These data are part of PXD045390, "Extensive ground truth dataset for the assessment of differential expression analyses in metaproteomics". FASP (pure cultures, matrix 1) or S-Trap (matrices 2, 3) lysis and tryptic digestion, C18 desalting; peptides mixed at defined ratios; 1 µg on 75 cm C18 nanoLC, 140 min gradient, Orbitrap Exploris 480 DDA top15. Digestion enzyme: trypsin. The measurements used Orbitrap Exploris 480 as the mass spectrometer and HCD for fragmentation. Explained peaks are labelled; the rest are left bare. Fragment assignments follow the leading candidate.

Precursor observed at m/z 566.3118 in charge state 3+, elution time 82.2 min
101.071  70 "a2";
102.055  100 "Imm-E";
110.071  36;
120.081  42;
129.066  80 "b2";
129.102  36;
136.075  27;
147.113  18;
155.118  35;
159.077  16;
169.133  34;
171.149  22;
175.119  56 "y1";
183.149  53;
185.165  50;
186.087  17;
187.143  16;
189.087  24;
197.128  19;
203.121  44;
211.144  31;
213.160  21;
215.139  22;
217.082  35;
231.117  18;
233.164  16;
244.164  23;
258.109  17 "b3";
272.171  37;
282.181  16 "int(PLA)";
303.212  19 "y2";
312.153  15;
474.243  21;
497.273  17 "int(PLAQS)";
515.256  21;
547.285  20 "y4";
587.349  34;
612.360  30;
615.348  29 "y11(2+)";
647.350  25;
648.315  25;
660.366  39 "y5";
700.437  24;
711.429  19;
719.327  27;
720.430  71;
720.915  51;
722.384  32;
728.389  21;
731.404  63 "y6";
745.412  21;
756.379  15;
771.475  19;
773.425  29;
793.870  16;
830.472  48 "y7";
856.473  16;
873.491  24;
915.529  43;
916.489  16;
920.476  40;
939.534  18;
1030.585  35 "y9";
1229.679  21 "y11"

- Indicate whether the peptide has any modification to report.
  No.

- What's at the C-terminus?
  Residue: arginine (R).

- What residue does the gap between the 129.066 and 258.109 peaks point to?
  The distance between the peaks is 129.043, which fits the residue mass of glutamate (E), 129.043.

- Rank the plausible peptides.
  GAEPLAQSLVALDEKR [99%]
Probable second peptide in the scan: SEGSAILDAIR, charge 2, m/z 566.30; its peaks: b2 217.082, y5 587.349, y6 700.437, y7 771.475, y9 915.529